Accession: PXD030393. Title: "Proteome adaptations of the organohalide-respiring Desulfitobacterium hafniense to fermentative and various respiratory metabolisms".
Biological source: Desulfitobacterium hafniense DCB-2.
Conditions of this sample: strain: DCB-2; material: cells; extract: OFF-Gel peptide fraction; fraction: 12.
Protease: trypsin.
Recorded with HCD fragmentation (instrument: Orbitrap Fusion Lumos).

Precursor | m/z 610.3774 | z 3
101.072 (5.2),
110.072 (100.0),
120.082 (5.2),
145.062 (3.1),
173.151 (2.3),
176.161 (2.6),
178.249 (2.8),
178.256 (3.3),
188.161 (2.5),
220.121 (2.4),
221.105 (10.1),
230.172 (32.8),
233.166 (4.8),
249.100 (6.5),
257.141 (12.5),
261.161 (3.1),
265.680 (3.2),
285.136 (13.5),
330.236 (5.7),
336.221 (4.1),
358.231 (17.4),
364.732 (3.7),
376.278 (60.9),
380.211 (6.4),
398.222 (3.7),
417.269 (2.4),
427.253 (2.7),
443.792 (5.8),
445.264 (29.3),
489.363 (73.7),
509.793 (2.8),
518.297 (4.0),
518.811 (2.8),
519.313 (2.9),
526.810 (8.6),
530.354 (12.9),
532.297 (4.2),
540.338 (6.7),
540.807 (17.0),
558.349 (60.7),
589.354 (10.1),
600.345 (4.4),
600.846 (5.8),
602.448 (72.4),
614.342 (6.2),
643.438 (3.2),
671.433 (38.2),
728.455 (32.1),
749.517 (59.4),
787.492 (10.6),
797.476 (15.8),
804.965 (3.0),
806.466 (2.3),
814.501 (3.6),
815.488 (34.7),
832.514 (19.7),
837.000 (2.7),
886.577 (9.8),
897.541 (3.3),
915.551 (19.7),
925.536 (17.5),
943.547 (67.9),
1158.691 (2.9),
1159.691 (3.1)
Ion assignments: 376.278 = y1, 489.363 = y2, 602.448 = y3, 749.517 = y4, 886.577 = y5, 443.792 = y5 2+, 1158.691 = y8, 358.231 = b1, 445.264 = b2, 558.349 = b3, 671.433 = b4, 728.455 = b5, 815.488 = b6, 943.547 = b7, 540.807 = b8 2+, 614.342 = b9 2+, 427.253 = b2-H2O, 540.338 = b3-H2O, 797.476 = b6-H2O, 925.536 = b7-H2O, 532.297 = b8-NH3 2+, 330.236 = a1, 417.269 = a2, 530.354 = a3, 643.438 = a4, 787.492 = a6, 915.551 = a7, 145.062 = int(GS), 233.166 = int(FI-CO), 257.141 = int(HF-CO), 261.161 = int(FI), 285.136 = int(HF), 398.222 = int(HFI), 101.072 = imm(Q), 110.072 = imm(H), 120.082 = imm(F), 230.172 = intact tag, 1159.691 = y8 isotope
Rank 1: (+229.16)-QSIIGSQHFIIK(+229.16)
Certainty: 0.99
Modified residues: a TMT 6/10/11-plex tag on the N-terminus and a TMT 6/10/11-plex tag on K12 | Formula: C79[13C]8H143N19[15N]2O21 | Theoretical neutral mass: 1828.0976 Da | Error: +6.9 ppm | Explained intensity: 87% | Protein match: Uracil-DNA glycosylase (ung, B8FSV8) | Location: 171-182 | Organism: Desulfitobacterium hafniense | Residues the ladder does not order: none